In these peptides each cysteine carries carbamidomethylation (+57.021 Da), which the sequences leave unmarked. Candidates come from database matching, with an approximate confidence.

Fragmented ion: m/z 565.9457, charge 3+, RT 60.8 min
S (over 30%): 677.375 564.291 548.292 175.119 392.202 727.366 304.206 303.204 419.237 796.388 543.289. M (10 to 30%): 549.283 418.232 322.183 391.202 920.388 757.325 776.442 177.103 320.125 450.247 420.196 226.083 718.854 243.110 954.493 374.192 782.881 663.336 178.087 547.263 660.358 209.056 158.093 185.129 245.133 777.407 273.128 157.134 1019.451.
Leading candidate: NQQDRDYVLNQFR
Assignment confidence: firm, 99%
Modifications: none
Molecular formula: C72H110N24O24
Theoretical neutral mass: 1694.8125 Da
Error: +1.6 ppm
Share of listed intensity explained: 46%
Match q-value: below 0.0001
Residues whose order the peaks leave open: N1-Q2, D4-D6, Q11-F12
Matched peaks: 677.375 y(5), 564.291 y(4), 175.119 y(1), 727.366 y(11)++, 920.388 b(7), 757.325 b(6), 776.442 y(6), 450.247 y(3), 226.083 b(2)-NH3, 718.854 y(11)-NH3++, 243.110 b(2), 782.881 y(12)-NH3++, 663.336 y(10)++, 547.263 y(4)-NH3, 158.093 y(1)-NH3, 1019.451 b(8)

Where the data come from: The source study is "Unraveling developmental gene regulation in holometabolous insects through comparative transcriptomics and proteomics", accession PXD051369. The origin of the sample is Bombyx mori. The sample: material: whole animal; time: pupa, day 3 post-pupation; stage: pupa. The protease used was trypsin. These are HCD spectra acquired on Orbitrap Exploris 480.